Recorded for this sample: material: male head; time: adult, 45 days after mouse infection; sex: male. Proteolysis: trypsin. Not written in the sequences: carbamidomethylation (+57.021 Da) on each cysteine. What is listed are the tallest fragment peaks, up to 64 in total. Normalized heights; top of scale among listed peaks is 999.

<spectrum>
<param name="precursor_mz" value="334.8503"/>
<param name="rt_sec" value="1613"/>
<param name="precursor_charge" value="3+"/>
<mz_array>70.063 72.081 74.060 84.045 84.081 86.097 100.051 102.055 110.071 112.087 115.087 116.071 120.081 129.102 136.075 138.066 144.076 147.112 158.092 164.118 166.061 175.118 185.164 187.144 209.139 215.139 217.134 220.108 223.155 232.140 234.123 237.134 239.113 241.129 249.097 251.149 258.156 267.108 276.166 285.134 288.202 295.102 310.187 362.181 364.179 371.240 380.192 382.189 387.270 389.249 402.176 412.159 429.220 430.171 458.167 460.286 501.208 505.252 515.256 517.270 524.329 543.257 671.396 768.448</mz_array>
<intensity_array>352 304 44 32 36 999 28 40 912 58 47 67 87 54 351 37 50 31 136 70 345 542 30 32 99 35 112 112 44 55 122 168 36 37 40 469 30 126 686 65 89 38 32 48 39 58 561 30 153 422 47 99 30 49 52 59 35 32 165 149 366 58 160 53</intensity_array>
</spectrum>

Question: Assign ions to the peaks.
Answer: 175.118 is y1 +R, 276.166 is y2 +T, 389.249 is y3 +L, 460.286 is y4 +A, 251.149 is b2 +IH, 380.192 is b3 +E, 543.257 is b4 +Y, 158.092 is y1-NH3, 258.156 is y2-H2O, 371.240 is y3-H2O, 362.181 is b3-H2O, 223.155 is a2, 515.256 is a4, 187.144 is int(LT-CO), 215.139 is int(LT), 239.113 is int(HE-CO), 249.097 is int(HE-H2O), 267.108 is int(HE), 412.159 is int(HEY-H2O), 430.171 is int(HEY), 501.208 is int(HEYA), 74.060 is immonium T, 84.045 is immonium E-H2O, 86.097 is immonium L/I, 102.055 is immonium E, 110.071 is immonium H, 112.087 is immonium R-NH3, 136.075 is immonium Y

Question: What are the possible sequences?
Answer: IHEYALTR (high)

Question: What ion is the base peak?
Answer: Peak m/z 86.097 -> immonium L/I: the immonium ion of leucine or isoleucine.

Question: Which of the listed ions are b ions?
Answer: b2, b3 and b4.